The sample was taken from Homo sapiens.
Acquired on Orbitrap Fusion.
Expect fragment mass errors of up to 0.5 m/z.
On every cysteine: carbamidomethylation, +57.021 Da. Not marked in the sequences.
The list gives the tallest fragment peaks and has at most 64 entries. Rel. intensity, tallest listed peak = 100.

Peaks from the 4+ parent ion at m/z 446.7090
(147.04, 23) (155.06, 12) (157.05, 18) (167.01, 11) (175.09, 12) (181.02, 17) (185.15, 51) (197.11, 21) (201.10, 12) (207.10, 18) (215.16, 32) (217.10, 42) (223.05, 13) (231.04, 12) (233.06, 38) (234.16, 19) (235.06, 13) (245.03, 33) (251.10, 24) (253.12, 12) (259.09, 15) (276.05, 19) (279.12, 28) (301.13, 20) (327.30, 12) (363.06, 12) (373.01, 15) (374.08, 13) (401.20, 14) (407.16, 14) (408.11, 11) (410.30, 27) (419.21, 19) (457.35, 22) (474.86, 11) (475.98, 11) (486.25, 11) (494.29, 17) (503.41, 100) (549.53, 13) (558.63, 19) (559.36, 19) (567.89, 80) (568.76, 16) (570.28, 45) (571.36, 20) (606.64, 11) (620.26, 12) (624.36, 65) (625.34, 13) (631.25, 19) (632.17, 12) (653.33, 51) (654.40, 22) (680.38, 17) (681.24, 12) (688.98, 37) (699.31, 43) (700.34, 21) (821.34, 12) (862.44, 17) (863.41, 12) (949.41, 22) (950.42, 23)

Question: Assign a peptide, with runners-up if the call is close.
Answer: YDEELEGER[Label:13C(6)15N(4)]PHSFR[Label:13C(6)15N(4)], very strong

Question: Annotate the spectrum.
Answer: 503.41 y8 2+ | 567.89 y9 2+ | 624.36 y10 2+ | 653.33 y5 | 185.15 y1 | 688.98 y11 2+ | 279.12 b2 | 251.10 a2 | 654.40 y5 M+1 | 419.21 y3 | 327.30 y5 2+ | 474.86 y7 2+